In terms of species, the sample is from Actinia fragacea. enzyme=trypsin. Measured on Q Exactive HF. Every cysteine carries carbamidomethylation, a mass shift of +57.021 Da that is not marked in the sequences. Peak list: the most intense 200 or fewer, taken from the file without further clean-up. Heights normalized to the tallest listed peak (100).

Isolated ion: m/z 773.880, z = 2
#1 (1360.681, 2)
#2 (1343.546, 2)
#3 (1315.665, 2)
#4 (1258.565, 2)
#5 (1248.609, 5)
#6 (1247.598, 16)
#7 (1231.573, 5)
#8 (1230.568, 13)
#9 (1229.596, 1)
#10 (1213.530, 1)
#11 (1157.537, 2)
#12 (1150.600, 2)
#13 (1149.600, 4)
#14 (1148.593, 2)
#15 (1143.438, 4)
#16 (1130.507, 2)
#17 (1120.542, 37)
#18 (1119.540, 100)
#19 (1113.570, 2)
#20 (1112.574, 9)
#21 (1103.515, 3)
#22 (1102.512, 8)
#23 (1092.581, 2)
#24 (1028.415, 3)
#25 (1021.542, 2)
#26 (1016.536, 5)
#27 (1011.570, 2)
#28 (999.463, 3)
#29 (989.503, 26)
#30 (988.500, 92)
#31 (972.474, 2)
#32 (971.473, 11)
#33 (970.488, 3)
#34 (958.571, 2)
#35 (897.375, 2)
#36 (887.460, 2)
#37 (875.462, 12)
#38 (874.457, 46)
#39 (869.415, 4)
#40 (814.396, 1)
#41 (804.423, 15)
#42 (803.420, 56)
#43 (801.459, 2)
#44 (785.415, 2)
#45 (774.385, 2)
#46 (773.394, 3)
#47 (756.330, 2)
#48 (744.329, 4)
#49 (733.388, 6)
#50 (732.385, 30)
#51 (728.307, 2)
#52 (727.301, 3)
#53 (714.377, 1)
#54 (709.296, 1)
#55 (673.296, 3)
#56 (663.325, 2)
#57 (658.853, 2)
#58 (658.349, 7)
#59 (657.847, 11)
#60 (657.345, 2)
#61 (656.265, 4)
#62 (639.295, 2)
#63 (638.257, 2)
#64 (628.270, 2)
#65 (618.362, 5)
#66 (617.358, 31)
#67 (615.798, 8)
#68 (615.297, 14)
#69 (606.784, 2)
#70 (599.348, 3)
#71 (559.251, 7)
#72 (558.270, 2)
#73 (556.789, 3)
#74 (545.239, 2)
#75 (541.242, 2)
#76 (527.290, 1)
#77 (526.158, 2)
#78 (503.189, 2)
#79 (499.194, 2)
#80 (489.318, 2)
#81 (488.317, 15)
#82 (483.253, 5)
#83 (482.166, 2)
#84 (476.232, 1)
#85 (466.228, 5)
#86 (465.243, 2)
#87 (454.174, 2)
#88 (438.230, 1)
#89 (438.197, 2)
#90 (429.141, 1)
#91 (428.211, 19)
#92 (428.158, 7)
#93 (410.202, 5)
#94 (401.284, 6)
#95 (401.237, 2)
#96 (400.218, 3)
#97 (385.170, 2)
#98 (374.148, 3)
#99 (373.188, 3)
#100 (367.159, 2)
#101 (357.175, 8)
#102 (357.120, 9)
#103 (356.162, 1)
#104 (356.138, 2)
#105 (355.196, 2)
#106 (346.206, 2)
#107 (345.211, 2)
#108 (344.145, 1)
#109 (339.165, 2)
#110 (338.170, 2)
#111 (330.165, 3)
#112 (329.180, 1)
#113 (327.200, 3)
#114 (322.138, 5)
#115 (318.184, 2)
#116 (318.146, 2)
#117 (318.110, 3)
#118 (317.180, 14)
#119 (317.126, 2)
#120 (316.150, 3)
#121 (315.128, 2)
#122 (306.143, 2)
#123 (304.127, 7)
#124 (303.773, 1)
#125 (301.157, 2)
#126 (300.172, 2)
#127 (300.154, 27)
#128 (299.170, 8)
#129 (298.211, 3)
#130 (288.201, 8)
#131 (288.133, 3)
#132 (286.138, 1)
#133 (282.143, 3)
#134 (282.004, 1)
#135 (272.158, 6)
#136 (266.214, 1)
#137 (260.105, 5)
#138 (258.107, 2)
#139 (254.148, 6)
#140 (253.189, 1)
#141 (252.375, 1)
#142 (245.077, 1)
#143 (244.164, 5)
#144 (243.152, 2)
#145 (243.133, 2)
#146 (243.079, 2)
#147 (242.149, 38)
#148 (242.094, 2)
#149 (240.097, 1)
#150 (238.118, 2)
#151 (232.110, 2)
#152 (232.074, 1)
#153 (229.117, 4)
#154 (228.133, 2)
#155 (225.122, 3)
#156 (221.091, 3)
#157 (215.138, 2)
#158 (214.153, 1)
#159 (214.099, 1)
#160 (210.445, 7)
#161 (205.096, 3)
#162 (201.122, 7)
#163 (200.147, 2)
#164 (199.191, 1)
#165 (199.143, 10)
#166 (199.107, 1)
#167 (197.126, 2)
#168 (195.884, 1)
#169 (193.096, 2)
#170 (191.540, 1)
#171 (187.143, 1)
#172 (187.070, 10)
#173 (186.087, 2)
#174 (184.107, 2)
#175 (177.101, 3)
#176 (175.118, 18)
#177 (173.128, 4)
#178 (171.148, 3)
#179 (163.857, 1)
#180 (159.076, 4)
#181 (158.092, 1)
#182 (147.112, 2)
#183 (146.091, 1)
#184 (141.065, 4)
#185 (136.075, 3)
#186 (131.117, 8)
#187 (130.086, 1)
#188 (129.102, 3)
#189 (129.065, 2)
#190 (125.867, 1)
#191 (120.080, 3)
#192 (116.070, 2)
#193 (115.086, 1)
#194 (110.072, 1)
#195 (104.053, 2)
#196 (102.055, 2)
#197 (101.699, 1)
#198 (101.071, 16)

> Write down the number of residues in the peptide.
A total of 14 residues.

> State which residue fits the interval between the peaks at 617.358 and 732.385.
The gap comes to 115.027. The residue that fits is aspartate (D), residue mass 115.027.

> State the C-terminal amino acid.
R (arginine).

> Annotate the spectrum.
y1+ +R (175.118); y2+ +L (288.201); y3+ +L (401.284); y4+ +S (488.317); y5+ +E (617.358); y6+ +D (732.385); y7+ +A (803.420); y8+ +A (874.457); y9+ +N (988.500); y10+ +M (1119.540); y11+ +Q (1247.598); y12+ +L (1360.681); b2+ +AD (187.070); b3+ +L (300.154); b4+ +Q (428.211); b5+ +M (559.251); b6+ +N (673.296); b7+ +A (744.329); y1-NH3+ (158.092); y5-H2O+ (599.348); y6-H2O+ (714.377); y7-H2O+ (785.415); y9-H2O+ (970.488); y9-NH3+ (971.473); y10-NH3+ (1102.512); y11-H2O+ (1229.596); y11-NH3+ (1230.568); y11-H2O++ (615.297); b3-H2O+ (282.143); b4-H2O+ (410.202); b5-H2O+ (541.242); b6-NH3+ (656.265); b7-NH3+ (727.301); a2+ (159.076); a3+ (272.158); a4+ (400.218); internal-SL-CO (173.128); internal-NA (186.087); internal-SL (201.122); internal-LQ-CO (214.153); internal-DL (229.117); internal-QM-CO (232.110); internal-LQ (242.149); internal-DE (245.077); internal-AAD (258.107); internal-QM (260.105); internal-MNA (317.126); internal-ESL (330.165); internal-DLQ (357.175); internal-LQM (373.188); internal-QMN (374.148); imm Q (101.071); imm E (102.055); imm M (104.053); internal-LQ isotope (243.152); b3+ isotope (301.157); y4+ isotope (489.318); y11-H2O++ isotope (615.798); y5+ isotope (618.362); b7-NH3+ isotope (728.307); y6+ isotope (733.388); y7+ isotope (804.423); y8+ isotope (875.462); y9-NH3+ isotope (972.474); y9+ isotope (989.503); y10-NH3+ isotope (1103.515); y10+ isotope (1120.542); y11-NH3+ isotope (1231.573); y11+ isotope (1248.609)

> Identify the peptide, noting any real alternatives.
{"ADLQMNAADESLLR": "99%"}

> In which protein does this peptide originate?
Radixin-like (LOC116303169, A0A6P8INA7, Actinia tenebrosa), residues 474 to 487 (not unique: other genes encoding it, 1).

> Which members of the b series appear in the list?
b2, b3, b4, b5, b6 and b7.

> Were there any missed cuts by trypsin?
Zero missed sites.